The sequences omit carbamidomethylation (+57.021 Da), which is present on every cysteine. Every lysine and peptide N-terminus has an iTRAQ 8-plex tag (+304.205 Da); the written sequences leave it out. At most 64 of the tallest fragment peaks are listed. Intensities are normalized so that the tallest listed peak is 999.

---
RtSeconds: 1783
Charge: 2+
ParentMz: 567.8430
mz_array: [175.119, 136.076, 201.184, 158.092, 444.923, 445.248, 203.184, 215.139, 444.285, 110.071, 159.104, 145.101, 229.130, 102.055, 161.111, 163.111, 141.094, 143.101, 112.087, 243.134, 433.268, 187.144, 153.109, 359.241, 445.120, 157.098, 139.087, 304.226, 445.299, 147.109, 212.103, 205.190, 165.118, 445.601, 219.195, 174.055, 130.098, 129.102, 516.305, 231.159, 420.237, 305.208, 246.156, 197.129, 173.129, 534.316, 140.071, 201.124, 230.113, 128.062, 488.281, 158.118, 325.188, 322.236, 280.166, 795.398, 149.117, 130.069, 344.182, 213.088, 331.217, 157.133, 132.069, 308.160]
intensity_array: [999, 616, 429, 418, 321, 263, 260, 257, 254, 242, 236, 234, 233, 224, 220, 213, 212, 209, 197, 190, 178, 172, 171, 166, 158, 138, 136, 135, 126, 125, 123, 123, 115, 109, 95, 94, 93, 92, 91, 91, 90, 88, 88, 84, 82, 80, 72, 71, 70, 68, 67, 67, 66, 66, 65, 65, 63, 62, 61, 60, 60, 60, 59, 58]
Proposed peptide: QTLELAR
Assignment confidence: 50%
Other candidates: QTLEIAR [50%]
These differ only by I and L, which have the same mass.
Identified fragments for the leading candidate:
m/z 175.119: y1
m/z 158.092: y1-NH3
m/z 229.130: y2-NH3
m/z 102.055: E immonium
m/z 112.087: R-NH3 immonium
m/z 433.268: b1
m/z 359.241: y3
m/z 516.305: b2-H2O
m/z 305.208: intact tag
m/z 246.156: y2
m/z 534.316: b2
m/z 488.281: y4
m/z 344.182: int. TLE

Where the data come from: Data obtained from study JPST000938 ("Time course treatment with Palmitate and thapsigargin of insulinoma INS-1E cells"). Species sampled: Rattus rattus. Enzymatic digestion was performed using trypsin. Fragment spectra were generated by HCD and measured on LTQ Orbitrap Velos.